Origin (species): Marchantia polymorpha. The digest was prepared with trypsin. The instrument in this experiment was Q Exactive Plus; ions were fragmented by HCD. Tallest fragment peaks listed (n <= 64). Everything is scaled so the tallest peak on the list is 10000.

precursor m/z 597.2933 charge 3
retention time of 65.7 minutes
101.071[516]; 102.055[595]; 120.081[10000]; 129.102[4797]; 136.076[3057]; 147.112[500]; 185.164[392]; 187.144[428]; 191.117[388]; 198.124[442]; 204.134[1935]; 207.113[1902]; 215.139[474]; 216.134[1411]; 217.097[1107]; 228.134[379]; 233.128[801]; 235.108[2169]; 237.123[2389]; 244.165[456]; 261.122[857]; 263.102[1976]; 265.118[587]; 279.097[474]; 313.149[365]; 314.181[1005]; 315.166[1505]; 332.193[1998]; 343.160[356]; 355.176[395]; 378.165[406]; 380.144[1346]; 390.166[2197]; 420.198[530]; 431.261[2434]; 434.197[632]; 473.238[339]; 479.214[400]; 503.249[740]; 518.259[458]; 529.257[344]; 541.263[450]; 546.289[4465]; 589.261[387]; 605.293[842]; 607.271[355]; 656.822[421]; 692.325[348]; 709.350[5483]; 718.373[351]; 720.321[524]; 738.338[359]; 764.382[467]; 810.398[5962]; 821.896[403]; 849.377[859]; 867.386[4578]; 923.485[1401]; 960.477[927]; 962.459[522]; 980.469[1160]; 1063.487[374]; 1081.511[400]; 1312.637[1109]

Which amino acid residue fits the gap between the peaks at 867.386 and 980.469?
A residue mass of 113.084, that of leucine or isoleucine (L/I), matches the observed gap of 113.083.

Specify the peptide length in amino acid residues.
Peptide length = 15 residues.

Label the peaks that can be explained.
imm Q = 101.071, imm E = 102.055, imm F = 120.081, y1-H2O = 129.102, imm Y = 136.076, y1 = 147.112, internal IT-CO = 187.144, y2 = 204.134, internal IT = 215.139, y4++ = 216.134, internal VQ = 228.134, internal PY-CO = 233.128, a2 = 235.108, internal TY-CO = 237.123, internal PY = 261.122, b2 = 263.102, internal TY = 265.118, internal YD = 279.097, y3-H2O = 314.181, y3-NH3 = 315.166, y3 = 332.193, internal DVQ = 343.160, y6++ = 355.176, internal YDV = 378.165, internal TYD = 380.144, internal PYE = 390.166, y4 = 431.261, b7++ = 434.197, internal TYDV = 479.214, internal PYEI = 503.249, internal KPYE = 518.259, y5-NH3 = 529.257, b9++ = 541.263, y5 = 546.289, y11++ = 656.822, y6-NH3 = 692.325, y6 = 709.350, b6 = 738.338, y13++ = 764.382, y7 = 810.398, y14++ = 821.896, b7-H2O = 849.377, b7 = 867.386, y8 = 923.485, b8-H2O = 962.459, b8 = 980.469, b9 = 1081.511, y11 = 1312.637

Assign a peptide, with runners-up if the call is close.
FDSKPYEITYDVQGK
Conf.: 99%

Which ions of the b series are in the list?
b2, b6, b7, b8 and b9.

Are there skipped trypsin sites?
No site was missed.

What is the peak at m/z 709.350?
m/z 709.350 is identified as y6, representing the last 6 residues (YDVQGK), charge 1+.

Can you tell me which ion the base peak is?
Identity of m/z 120.081: imm F - the immonium ion of phenylalanine.